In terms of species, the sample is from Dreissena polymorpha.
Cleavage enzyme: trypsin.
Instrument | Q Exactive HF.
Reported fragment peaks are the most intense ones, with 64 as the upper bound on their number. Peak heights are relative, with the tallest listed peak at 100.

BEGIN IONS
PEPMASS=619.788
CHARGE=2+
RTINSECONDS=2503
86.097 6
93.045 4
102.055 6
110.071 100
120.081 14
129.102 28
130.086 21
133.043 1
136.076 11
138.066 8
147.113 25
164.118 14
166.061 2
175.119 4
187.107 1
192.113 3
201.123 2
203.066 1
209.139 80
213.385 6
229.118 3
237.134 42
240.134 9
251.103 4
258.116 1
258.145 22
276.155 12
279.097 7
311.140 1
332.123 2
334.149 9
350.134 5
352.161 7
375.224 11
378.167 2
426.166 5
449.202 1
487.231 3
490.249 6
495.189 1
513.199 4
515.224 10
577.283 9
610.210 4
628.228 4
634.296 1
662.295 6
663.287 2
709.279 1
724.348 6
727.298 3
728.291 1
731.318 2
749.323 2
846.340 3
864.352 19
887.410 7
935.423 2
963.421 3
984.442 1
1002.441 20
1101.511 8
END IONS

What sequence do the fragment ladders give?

The precursor m/z of 619.788 at charge 2+ translates to a neutral mass of 1237.561 Da.

y fragments, read from the C-terminus, starting with one water and one proton (19.018):
y1 147.113: +128.095 = K
y2 276.155: +129.042 = E
y3 375.224: +99.069 = V
y4 490.249: +115.025 = D
y5 577.283: +87.034 = S
y6 724.348: +147.065 = F
y7 887.410: +163.062 = Y
y8 1002.441: +115.031 = D
y9 1101.511: +99.070 = V
Intact peptide (MH+) less the final y ion: 137.06 = H

We read the b series from the N-terminus, starting from a proton (1.007):
b2 237.134: +236.127 = tentatively H + V, order unknown
b3 352.161: +115.027 = D
b4 515.224: +163.063 = Y
b5 662.295: +147.071 = F
b6 749.323: +87.028 = S
b7 864.352: +115.029 = D
b8 963.421: +99.069 = V
The gap from the last b ion to the whole peptide (MH+, less water) is 257.14, which corresponds to tentatively E + K, or R + T, order unknown

The peptide that matches is HVDYFSDVEK, with a calculated mass of 1237.562 Da.

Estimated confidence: 99%
Annotation:
mz,ion
147.11,y(1)
276.16,y(2)
375.22,y(3)
490.25,y(4)
577.28,y(5)
724.35,y(6)
887.41,y(7)
1002.44,y(8)
1101.51,y(9)
237.13,b(2)
352.16,b(3)
515.22,b(4)
662.30,b(5)
749.32,b(6)
864.35,b(7)
963.42,b(8)
129.10,y(1)-H2O
130.09,y(1)-NH3
258.15,y(2)-H2O
334.15,b(3)-H2O
731.32,b(6)-H2O
846.34,b(7)-H2O
209.14,a(2)
487.23,a(4)
634.30,a(5)
935.42,a(8)
201.12,VE-CO internal
203.07,SD internal
229.12,VE internal
251.10,DY-CO internal
279.10,DY internal
311.14,YF internal
332.12,FSD-H2O internal
350.13,FSD internal
378.17,VDY internal
426.17,DYF internal
449.20,FSDV internal
513.20,DYFS internal
102.06,imm E
110.07,imm H
120.08,imm F
136.08,imm Y